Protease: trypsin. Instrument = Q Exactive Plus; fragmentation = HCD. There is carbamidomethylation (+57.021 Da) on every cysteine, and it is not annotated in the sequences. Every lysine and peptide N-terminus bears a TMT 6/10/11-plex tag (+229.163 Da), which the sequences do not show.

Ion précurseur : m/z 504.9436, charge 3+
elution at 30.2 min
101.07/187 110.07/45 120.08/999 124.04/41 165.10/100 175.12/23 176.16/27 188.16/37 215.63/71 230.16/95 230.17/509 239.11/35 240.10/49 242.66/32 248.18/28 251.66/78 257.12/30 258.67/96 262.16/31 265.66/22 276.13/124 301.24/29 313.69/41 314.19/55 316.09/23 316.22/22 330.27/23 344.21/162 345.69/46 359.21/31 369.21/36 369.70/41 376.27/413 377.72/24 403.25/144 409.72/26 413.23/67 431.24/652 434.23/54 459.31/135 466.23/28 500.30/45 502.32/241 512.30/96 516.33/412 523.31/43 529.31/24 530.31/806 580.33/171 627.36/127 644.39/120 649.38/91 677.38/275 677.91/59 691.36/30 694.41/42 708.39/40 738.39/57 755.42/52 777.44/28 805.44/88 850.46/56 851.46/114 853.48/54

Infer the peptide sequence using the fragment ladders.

Precursor (3+) at m/z 504.9436: neutral mass 1511.809 Da.

Beginning at water plus a proton (19.018), read the y ions from the C-terminus:
y1 376.27: +357.25 = K(+229.16)
y2 523.31: +147.04 = M(+15.99)
y3 580.33: +57.02 = G
y4 708.39: +128.06 = Q
Delta mass, final y ion to intact peptide (MH+): 804.43 = a gap (residues unknown)

Reading the b ions from the N-terminus, with a proton (1.007) as the start:
b1 344.21: +343.20 = N with the terminal +229.16
b2 431.24: +87.03 = S
b3 530.31: +99.07 = V
b4 677.38: +147.07 = F
b5 805.44: +128.06 = Q

The match is NSVFQQGM(ox)K (calculated mass 1511.817 Da).

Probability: 99%
Peak assignments: 376.27: y1, 523.31: y2, 262.16: y2(2+), 580.33: y3, 708.39: y4, 344.21: b1, 431.24: b2, 530.31: b3, 677.38: b4, 805.44: b5, 459.31: y2-CH4SO, 230.16: y2-CH4SO(2+), 516.33: y3-CH4SO, 644.39: y4-CH4SO, 691.36: y4-NH3, 413.23: b2-H2O, 512.30: b3-H2O, 316.22: a1, 403.25: a2, 502.32: a3, 649.38: a4, 777.44: a5, 257.12: QQ internal, 276.13: FQ internal, 101.07: Imm-Q, 120.08: Imm-F, 230.17: intact tag